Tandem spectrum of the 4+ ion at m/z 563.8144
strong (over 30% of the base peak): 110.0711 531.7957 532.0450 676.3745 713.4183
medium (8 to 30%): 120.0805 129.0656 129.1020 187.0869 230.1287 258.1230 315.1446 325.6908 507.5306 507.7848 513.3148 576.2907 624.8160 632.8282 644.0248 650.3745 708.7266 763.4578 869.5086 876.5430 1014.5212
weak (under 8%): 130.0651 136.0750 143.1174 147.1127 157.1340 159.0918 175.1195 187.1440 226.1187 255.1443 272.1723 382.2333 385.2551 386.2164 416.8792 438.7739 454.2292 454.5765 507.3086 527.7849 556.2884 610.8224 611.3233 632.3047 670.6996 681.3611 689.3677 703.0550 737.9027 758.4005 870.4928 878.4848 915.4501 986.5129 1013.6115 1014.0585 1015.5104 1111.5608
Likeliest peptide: GAPPGYRPSAWVHLLHQLPR (confidence 90%)
Modifications: none | Mass error: +7.0 ppm | Cleavages seen: 11 of 19 | Measured neutral mass: 2251.228 Da | Order not shown by the fragments: G1-A2, G5-V12
Peak assignments: {"175.12": "y1", "272.17": "y2", "385.26": "y3", "513.31": "y4", "650.37": "y5", "325.69": "y5^2", "763.46": "y6", "382.23": "y6^2", "876.54": "y7", "438.77": "y7^2", "1013.61": "y8", "507.31": "y8^2", "644.02": "y16^3", "1014.06": "y17^2", "676.37": "y17^3", "507.53": "y17^4", "708.73": "y18^3", "531.80": "y18^4", "129.07": "b2", "226.12": "b3", "255.14": "y2-NH3", "230.13": "int AW-CO", "258.12": "int AW", "110.07": "H immonium", "136.08": "Y immonium", "159.09": "W immonium", "507.78": "y17^4 13C", "532.05": "y18^4 13C"}

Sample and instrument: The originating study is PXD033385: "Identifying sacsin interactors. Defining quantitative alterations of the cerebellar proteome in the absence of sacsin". The study covers Homo sapiens and Mus musculus. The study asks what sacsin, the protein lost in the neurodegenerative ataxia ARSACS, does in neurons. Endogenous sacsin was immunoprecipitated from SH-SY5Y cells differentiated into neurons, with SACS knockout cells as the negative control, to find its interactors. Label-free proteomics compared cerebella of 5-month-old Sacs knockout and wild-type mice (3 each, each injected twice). Sample conditions: strain: C57BL/6; material: cerebellum; genotype: Sacs knockout; extract: whole tissue lysate (8 M urea); method: Orbitrap Exploris 480. The proteins had been digested by trypsin. Fragmented using HCD.